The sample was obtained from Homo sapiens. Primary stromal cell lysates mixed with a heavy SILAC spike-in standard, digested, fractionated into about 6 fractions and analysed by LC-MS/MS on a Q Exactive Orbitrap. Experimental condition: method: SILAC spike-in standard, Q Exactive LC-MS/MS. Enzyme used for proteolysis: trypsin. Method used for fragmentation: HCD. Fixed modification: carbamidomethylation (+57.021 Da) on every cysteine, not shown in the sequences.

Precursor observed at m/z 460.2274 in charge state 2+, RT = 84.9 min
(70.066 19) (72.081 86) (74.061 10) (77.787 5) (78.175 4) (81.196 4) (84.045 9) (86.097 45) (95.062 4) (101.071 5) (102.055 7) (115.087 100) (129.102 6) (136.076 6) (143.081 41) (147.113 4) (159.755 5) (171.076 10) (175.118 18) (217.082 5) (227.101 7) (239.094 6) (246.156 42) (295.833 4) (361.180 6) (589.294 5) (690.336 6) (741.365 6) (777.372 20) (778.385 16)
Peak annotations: 175.118 y(1) +R; 246.156 y(2) +A; 361.180 y(3) +D; 589.294 y(5) +EV; 690.336 y(6) +T; 777.372 y(7) +S; 143.081 b(1) +[Carbamyl]-V; 115.087 a(1); 72.081 Imm-V; 74.061 Imm-T; 84.045 Imm-E-H2O; 102.055 Imm-E
Suggested sequence: [Carbamyl]-VSTEVDAR - 0.99
Monoisotopic mass: 918.4407 Da; Precursor error: -0.5 ppm; Share of listed intensity explained: 69%; Bonds covered: 6 of 7; Precursor neutral mass: 918.440 Da; Order not shown by the fragments: E4-V5